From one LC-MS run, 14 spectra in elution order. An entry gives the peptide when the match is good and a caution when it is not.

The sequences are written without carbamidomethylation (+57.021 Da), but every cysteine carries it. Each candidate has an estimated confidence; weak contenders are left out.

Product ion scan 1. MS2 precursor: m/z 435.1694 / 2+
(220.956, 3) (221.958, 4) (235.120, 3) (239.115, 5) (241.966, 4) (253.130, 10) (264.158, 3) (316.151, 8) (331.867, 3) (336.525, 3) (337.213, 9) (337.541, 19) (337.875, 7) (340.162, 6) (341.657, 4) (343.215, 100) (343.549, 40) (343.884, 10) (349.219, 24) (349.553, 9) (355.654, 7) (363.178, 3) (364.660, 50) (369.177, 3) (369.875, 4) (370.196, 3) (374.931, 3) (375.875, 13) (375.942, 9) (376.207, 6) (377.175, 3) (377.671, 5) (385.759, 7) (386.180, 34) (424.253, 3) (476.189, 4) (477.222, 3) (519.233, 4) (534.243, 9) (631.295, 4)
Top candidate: AS(ph)PGHSPH
Est. probability: 0.85
Monoisotopic mass: 868.3229 Da
Precursor error: +1.6 ppm
Order not shown by the fragments: A1-S2, P7-H8
Annotation: y2-H2O = 235.120, y4++ = 239.115, y2 = 253.130, y6++ = 316.151, y3 = 340.162, precursor-H3PO4++ = 386.180, y4 = 477.222, b6-H3PO4 = 519.233, y5 = 534.243, y6 = 631.295

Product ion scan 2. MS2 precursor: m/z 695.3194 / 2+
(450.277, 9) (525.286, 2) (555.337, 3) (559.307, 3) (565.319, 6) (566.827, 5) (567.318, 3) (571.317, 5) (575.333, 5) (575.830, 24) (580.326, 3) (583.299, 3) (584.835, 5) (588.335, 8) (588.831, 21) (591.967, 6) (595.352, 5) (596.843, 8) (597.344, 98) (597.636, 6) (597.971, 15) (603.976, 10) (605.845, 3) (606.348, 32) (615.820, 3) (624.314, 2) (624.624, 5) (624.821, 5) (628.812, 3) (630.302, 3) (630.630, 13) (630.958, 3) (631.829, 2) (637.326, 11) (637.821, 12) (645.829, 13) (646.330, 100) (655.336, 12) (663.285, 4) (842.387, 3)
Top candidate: GR(+6)S(ph)HSR(+6)S(ph)PATR(+6)
Est. probability: 0.30
Not ruled out: GR(+6)SHS(ph)R(+6)S(ph)PATR(+6) [0.25]
Annotation (best match): y4 = 450.277, precursor-H3PO4++ = 646.330, b7-H3PO4 = 842.387

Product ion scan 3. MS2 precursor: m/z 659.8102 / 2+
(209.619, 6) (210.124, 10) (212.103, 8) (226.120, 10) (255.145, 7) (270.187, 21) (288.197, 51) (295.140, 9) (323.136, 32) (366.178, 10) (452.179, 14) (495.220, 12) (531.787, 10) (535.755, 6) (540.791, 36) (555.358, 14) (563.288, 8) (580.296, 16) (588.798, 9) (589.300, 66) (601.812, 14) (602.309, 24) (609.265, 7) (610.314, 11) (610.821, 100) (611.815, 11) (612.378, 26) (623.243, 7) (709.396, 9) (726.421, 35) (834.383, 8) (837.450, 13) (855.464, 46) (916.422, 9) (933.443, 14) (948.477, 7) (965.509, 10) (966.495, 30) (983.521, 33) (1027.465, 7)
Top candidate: AS(ph)PQENGPAVHK(+4)
Est. probability: 0.99
Monoisotopic mass: 1317.6016 Da
Precursor error: +3.2 ppm
Order not shown by the fragments: A1-S2, P8-V10, H11-K12
Annotation: int PQ = 226.120, y2-H2O = 270.187, y2 = 288.197, b4-H3PO4 = 366.178, b5-H3PO4 = 495.220, y10-H2O++ = 531.787, b11-H3PO4++ = 535.755, y10++ = 540.791, y5 = 555.358, b6-H3PO4 = 609.265, precursor-H3PO4++ = 610.821, y6 = 612.378, y7-NH3 = 709.396, y7 = 726.421, b9-H3PO4 = 834.383, y8-H2O = 837.450, y8 = 855.464, b10-H3PO4 = 933.443, y9-H2O = 965.509, y9-NH3 = 966.495, y9 = 983.521

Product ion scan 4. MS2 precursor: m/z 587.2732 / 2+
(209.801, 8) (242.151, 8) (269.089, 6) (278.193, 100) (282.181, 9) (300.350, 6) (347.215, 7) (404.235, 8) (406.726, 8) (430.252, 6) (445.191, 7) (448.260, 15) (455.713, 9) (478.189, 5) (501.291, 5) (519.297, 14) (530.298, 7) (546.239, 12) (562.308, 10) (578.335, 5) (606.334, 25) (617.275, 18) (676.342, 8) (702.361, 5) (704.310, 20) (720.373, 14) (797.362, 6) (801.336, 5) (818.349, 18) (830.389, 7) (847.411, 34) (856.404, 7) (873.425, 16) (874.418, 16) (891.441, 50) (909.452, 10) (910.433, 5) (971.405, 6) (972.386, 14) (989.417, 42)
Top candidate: AIGNNSATS(ph)PR(+6)
Est. probability: 0.99
Monoisotopic mass: 1172.5282 Da
Precursor error: +3.1 ppm
Order not shown by the fragments: A1-I2, P10-R11
Annotation: b3 = 242.151, y2 = 278.193, y3-H3PO4 = 347.215, y3 = 445.191, y4-H3PO4 = 448.260, y5-H3PO4 = 519.297, y4 = 546.239, y6-H3PO4 = 606.334, y5 = 617.275, y6 = 704.310, y7-H3PO4 = 720.373, y7 = 818.349, y9-H3PO4 = 891.441, y9-H2O = 971.405, y9-NH3 = 972.386, y9 = 989.417

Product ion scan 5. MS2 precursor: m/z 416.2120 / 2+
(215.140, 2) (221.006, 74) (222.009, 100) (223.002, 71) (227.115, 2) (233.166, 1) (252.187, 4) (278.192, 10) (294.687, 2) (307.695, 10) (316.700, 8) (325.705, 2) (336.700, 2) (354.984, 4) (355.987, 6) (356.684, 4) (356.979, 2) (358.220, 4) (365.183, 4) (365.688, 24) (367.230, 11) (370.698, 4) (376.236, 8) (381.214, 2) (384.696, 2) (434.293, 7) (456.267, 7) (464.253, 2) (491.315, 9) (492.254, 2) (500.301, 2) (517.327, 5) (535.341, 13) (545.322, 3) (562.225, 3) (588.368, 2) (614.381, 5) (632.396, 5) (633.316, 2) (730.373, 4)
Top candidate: TPTS(ph)LTK(+4)
Est. probability: 0.75
Not ruled out: TPT(ph)SLTK(+4) [0.20]
Annotation (best match): y2 = 252.187, y6-H3PO4++ = 316.700, y6-H2O++ = 356.684, y6++ = 365.688, precursor-H3PO4++ = 367.230, y4-H3PO4 = 434.293, y5-H3PO4 = 535.341, b5-H2O = 562.225, y6-H3PO4 = 632.396, y5 = 633.316, y6 = 730.373

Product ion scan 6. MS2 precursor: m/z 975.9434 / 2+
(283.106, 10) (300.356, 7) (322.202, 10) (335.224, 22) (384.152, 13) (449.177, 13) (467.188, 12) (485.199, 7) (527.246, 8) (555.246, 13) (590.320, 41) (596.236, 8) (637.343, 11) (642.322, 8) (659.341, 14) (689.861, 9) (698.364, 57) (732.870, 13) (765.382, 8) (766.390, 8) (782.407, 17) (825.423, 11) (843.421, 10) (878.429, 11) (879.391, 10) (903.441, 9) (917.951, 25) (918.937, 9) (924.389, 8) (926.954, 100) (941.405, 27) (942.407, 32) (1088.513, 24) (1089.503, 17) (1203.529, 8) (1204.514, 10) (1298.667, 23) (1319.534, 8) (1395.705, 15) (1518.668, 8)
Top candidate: SSDVS(ph)PPLGQHETGGSPSK(+4)
Est. probability: 0.98
Monoisotopic mass: 1949.8670 Da
Precursor error: +2.7 ppm
Order not shown by the fragments: S1-S5, P7-L8, G9-Q10, T13-S16, P17-K19
Annotation: y3 = 335.224, b6-H3PO4 = 555.246, y7 = 637.343, y14-NH3++ = 689.861, y14++ = 698.364, y15-H3PO4++ = 732.870, b8-H3PO4 = 765.382, y8 = 766.390, y16-H3PO4++ = 782.407, y9 = 903.441, precursor-H3PO4++ = 926.954, y11 = 1088.513, y13 = 1298.667, y14 = 1395.705, b16-H3PO4 = 1518.668

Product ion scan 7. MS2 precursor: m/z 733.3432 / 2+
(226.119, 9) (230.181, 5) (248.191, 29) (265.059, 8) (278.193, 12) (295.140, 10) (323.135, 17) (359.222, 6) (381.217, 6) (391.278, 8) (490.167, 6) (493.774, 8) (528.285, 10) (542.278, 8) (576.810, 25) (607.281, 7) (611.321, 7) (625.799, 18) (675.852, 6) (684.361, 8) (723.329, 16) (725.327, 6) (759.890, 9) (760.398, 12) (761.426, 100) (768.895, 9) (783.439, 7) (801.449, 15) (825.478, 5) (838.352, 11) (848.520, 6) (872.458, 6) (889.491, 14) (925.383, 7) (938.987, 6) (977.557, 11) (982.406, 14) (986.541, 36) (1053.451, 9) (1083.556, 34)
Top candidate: AGSPS(ph)PQPSGELPR(+6)
Est. probability: 0.99
Monoisotopic mass: 1464.6706 Da
Precursor error: +0.9 ppm
Order not shown by the fragments: A1-S3, P4-S5, P8-E11, P13-R14
Annotation: int PQ = 226.119, int PS(ph) = 265.059, y2 = 278.193, b4-H2O = 295.140, y7++ = 381.217, y3 = 391.278, y9++ = 493.774, y10-H3PO4++ = 528.285, y11-H3PO4++ = 576.810, b7-H3PO4 = 607.281, y11++ = 625.799, precursor-H3PO4++ = 684.361, y7 = 761.426, y8-NH3 = 872.458, y8 = 889.491, y9 = 986.541

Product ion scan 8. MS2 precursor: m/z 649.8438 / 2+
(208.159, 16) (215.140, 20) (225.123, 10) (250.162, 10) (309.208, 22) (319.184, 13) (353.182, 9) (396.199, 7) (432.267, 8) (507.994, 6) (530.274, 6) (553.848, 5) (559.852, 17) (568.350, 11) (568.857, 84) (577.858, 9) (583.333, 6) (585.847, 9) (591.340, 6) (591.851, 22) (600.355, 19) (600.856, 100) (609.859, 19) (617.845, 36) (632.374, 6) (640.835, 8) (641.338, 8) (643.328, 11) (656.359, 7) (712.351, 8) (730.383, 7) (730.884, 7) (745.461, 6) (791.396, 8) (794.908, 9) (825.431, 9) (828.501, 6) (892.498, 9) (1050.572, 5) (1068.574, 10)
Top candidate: R(+6)SS(ph)LLSLM(ox)TGK(+4)
Est. probability: 0.85
Not ruled out: R(+6)S(ph)SLLSLM(ox)TGK(+4) [0.10]
Monoisotopic mass: 1297.6710 Da
Precursor error: +1.6 ppm
Order not shown by the fragments: R1-S2, S3-L5, S6-M8, G10-K11
Annotation (best match): y2 = 208.159, b2 = 250.162, y3 = 309.208, b3-H3PO4 = 319.184, b4-H3PO4 = 432.267, precursor-H3PO4++ = 600.856, precursor-CH4SO++ = 617.845, precursor-H2O++ = 640.835, precursor-H2O++ 13C = 641.338, b5 = 643.328, y6 = 656.359, b6-H2O = 712.351, b7-H3PO4 = 745.461, b7-H2O = 825.431, b8-H3PO4 = 892.498, b10-H3PO4 = 1050.572

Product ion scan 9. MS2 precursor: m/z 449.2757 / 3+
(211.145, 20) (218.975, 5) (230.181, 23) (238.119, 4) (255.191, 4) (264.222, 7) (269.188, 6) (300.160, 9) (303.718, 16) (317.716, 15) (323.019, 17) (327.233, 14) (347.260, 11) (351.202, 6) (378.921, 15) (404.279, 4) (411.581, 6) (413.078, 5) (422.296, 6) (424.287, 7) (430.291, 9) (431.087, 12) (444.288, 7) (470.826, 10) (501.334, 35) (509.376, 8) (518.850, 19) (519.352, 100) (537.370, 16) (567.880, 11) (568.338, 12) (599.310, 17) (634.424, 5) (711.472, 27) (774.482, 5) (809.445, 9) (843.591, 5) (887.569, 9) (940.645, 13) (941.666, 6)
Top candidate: LPPPK(+4)PLPGT(ph)LK(+4)
Est. probability: 0.99
Monoisotopic mass: 1344.8022 Da
Precursor error: +2.3 ppm
Order not shown by the fragments: P3-K5, P8-T10, L11-K12
Annotation: b2 = 211.145, int PK(+4) = 230.181, y2 = 264.222, b5++ = 269.188, y5++ = 300.160, b6++ = 317.716, int PPK(+4) = 327.233, y3-H3PO4 = 347.260, y4-H3PO4 = 404.279, y11+++ = 411.581, y8-H3PO4++ = 422.296, int PPPK(+4) = 424.287, y9-H3PO4++ = 470.826, y5-H3PO4 = 501.334, a5 = 509.376, b5 = 537.370, y11-H3PO4++ = 567.880, y10++ = 568.338, y5 = 599.310, b6 = 634.424, y7-H3PO4 = 711.472, y7 = 809.445, y8-H3PO4 = 843.591, y9-H3PO4 = 940.645

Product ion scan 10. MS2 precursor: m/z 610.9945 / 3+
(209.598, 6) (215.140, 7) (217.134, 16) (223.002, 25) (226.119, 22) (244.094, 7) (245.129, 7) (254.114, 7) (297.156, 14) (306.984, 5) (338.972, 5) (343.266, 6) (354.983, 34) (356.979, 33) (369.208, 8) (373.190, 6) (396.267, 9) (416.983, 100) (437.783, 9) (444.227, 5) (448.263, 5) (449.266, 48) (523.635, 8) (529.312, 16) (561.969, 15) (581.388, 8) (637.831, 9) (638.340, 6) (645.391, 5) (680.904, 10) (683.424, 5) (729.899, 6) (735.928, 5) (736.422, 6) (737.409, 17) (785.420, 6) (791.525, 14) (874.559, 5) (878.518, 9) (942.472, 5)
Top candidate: FPQALTSNT(ph)PLK(+4)PSNK(+4)
Est. probability: 0.85
Monoisotopic mass: 1829.9528 Da
Precursor error: +4.8 ppm
Order not shown by the fragments: T6-T9, P10-L11, P13-K16
Annotation: a2 = 217.134, b2 = 245.129, int PQA = 297.156, int PLK(+4) = 343.266, b3 = 373.190, y7++ = 396.267, y8-H3PO4++ = 437.783, b4 = 444.227, y4 = 449.266, y15+++ = 561.969, y5 = 581.388, y11++ = 637.831, y12-H3PO4++ = 645.391, y13-H3PO4++ = 680.904, y13++ = 729.899, y14-NH3++ = 785.420, y7 = 791.525, y8-H3PO4 = 874.559, b9-H3PO4 = 942.472

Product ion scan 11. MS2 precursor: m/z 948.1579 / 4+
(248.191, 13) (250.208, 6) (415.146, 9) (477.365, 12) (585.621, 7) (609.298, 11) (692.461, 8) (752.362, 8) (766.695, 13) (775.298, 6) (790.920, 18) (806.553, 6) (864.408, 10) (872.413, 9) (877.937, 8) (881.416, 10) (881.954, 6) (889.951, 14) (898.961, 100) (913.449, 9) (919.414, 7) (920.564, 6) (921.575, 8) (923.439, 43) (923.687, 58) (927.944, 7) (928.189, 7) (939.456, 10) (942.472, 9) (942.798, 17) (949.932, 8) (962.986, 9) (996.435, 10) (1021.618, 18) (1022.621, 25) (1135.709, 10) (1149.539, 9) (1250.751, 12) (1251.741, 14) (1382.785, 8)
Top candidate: no confident match

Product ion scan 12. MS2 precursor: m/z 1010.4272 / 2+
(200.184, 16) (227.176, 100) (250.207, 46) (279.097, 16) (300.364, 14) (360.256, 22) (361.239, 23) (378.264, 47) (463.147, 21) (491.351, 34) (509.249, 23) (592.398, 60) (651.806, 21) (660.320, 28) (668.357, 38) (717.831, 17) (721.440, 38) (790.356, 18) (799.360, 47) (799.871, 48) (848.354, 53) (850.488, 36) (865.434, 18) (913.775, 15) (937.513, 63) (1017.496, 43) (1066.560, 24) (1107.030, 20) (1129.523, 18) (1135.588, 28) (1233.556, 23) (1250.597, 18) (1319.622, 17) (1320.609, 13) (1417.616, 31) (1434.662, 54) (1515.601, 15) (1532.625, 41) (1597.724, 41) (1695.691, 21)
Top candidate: IIYDS(ph)DS(ph)ESEETLQVK(+4)
Est. probability: 0.99
Monoisotopic mass: 2018.8312 Da
Precursor error: +4.3 ppm
Order not shown by the fragments: Y3-D4, S5-D6, V15-K16
Annotation: b2 = 227.176, y2 = 250.207, int YD = 279.097, y3-H2O = 360.256, y3-NH3 = 361.239, y3 = 378.264, y4 = 491.351, y5 = 592.398, y6 = 721.440, y14-H3PO4++ = 848.354, y7 = 850.488, y8 = 937.513, y9 = 1066.560, y10-H3PO4 = 1135.588, y10 = 1233.556, y11-H3PO4 = 1250.597, y12-H3PO4 = 1417.616, y12 = 1515.601, y13-H3PO4 = 1532.625, y14-H3PO4 = 1695.691

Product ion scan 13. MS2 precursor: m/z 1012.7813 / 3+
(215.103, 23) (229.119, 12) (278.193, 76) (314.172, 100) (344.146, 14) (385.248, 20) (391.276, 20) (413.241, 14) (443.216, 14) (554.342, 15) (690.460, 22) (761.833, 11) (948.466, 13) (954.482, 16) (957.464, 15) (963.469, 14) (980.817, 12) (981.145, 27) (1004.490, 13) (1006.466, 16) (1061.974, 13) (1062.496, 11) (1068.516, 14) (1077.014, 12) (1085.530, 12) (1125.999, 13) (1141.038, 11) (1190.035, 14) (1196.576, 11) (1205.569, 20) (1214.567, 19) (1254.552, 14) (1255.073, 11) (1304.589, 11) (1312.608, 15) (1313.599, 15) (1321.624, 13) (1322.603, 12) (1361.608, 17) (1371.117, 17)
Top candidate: VVDVEEQQLEES(ph)GPHDLTETS(ph)YLPR(+6)
Est. probability: 0.20
Not ruled out: VVDVEEQQLEESGPHDLT(ph)ETS(ph)YLPR(+6) [0.20]; VVDVEEQQLEES(ph)GPHDLTET(ph)SYLPR(+6) [0.15]; VVDVEEQQLEESGPHDLT(ph)ET(ph)SYLPR(+6) [0.10]
Annotation (best match): y2 = 278.193, b3 = 314.172, int DVE = 344.146, a4 = 385.248, y3 = 391.276, b4 = 413.241, int VDVE = 443.216, y4 = 554.342, y17-H3PO4++ = 1006.466

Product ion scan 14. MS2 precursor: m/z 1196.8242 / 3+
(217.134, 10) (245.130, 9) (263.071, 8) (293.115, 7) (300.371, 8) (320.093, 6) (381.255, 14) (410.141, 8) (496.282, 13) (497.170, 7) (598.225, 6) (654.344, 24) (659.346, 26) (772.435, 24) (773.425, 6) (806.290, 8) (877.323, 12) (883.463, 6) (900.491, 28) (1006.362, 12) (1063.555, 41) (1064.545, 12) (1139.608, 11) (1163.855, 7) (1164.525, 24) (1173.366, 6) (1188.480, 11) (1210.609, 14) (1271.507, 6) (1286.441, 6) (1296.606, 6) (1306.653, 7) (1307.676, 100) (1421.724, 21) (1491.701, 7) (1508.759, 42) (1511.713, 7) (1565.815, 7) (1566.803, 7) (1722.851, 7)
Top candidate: YEEGES(ph)EAES(ph)ITSFM(ox)DVSNPFYQLYDTVR(+6)
Est. probability: 0.65
Not ruled out: YEEGES(ph)EAESITS(ph)FM(ox)DVSNPFYQLYDTVR(+6) [0.20]; YEEGES(ph)EAESIT(ph)SFM(ox)DVSNPFYQLYDTVR(+6) [0.10]
Annotation (best match): int PF-CO = 217.134, int PF = 245.130, int M(ox)D = 263.071, b2 = 293.115, y3 = 381.255, int FM(ox)D = 410.141, y4 = 496.282, int SFM(ox)D = 497.170, y10++ = 654.344, y5 = 659.346, y6 = 772.435, b7-H3PO4 = 806.290, b8-H3PO4 = 877.323, y7-NH3 = 883.463, y7 = 900.491, b9-H3PO4 = 1006.362, y8 = 1063.555, b10-H3PO4 = 1173.366, y9 = 1210.609, b11-H3PO4 = 1286.441, y10 = 1307.676, y11 = 1421.724, y12 = 1508.759, y14 = 1722.851

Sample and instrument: In terms of species, the sample is from Homo sapiens. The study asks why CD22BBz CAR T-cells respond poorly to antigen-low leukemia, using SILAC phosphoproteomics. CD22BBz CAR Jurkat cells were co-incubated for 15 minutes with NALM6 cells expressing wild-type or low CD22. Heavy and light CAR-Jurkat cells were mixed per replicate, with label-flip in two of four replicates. The sample: strain: Jurkat (CD22BBz CAR clone) co-incubated with NALM6; material: cells; time: 15 min co-incubation; extract: phosphopeptides (TiO2 and Fe-NTA enrichment); fraction: high pH fraction 11. Proteins were subjected to digestion with trypsin. Acquired on Q Exactive HF-X with HCD.